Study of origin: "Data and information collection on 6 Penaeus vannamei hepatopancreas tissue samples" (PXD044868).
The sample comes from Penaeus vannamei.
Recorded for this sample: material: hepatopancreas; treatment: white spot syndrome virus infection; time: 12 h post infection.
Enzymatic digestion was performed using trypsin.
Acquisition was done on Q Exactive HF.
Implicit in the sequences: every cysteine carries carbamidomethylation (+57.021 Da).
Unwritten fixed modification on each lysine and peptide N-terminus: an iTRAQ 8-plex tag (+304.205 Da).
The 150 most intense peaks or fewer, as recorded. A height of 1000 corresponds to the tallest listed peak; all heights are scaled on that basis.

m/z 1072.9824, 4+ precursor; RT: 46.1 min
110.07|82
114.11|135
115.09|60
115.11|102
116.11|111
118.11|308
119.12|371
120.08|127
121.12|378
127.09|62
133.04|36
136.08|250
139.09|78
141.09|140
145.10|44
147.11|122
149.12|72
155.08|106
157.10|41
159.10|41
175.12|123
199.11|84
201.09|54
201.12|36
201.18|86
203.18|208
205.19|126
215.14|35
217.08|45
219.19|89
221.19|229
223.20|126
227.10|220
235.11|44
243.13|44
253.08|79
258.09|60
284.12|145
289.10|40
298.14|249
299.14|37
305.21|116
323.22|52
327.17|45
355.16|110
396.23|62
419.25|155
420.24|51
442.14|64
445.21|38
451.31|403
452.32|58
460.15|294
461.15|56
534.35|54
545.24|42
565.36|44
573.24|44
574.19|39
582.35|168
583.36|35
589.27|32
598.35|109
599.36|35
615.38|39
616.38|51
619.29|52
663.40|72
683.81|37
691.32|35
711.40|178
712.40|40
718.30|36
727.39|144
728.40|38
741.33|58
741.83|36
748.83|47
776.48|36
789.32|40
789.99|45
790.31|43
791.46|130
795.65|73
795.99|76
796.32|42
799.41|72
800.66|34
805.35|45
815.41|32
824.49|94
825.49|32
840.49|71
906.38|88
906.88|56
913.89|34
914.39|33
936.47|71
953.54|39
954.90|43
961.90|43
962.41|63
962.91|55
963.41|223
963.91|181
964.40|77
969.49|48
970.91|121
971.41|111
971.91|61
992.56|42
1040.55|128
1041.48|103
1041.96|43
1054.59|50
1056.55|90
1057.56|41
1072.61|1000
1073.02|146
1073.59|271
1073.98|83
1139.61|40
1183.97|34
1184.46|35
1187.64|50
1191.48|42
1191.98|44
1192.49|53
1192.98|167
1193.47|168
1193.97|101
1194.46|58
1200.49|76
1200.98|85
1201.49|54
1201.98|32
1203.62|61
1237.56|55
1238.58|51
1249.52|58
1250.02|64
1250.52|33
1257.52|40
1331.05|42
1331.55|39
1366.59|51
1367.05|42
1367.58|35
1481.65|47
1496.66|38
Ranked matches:
1. NWGHHWN(+0.98)EN(+0.98)GASDNPCSDIYAGP(+15.99)EAFSEIEMK	65%
2. NWGHHWN(+0.98)EN(+0.98)GASDNPCSDIYAGPEAFSEIEM(+15.99)K	30%
Too few site-determining ions to place the modification firmly.
Labelled peaks (best match): 110.07 is immonium H, 114.11 is tag reporter, 115.11 is tag reporter, 116.11 is tag reporter, 118.11 is tag reporter, 119.12 is tag reporter, 121.12 is tag reporter, 133.04 is immonium C(cam), 136.08 is immonium Y, 419.25 is b1+, 451.31 is y1+, 452.32 is y1+ isotope, 460.15 is internal PCSD, 461.15 is internal PCSD isotope, 582.35 is y2+, 583.36 is y2+ isotope, 619.29 is b7++, 683.81 is b8++, 711.40 is y3+, 712.40 is y3+ isotope, 741.33 is b9++, 741.83 is b9++ isotope, 795.65 is b18+++, 795.99 is b18+++ isotope, 796.32 is b18+++ 2nd isotope, 799.41 is b4+, 805.35 is b11++, 824.49 is y4+, 825.49 is y4+ isotope, 906.38 is b13++, 906.88 is b13++ isotope, 936.47 is b5+, 953.54 is y5+, 954.90 is b14-NH3++, 963.41 is b14++, 963.91 is b14++ isotope, 1040.55 is y6+, 1183.97 is b18-H2O++, 1187.64 is y7+, 1192.98 is b18++, 1193.47 is b18++ isotope, 1193.97 is b18++ 2nd isotope, 1237.56 is b7+, 1238.58 is b7+ isotope, 1249.52 is b19++, 1250.02 is b19++ isotope, 1250.52 is b19++ 2nd isotope, 1331.05 is b20++, 1331.55 is b20++ isotope, 1366.59 is b21++, 1481.65 is b9+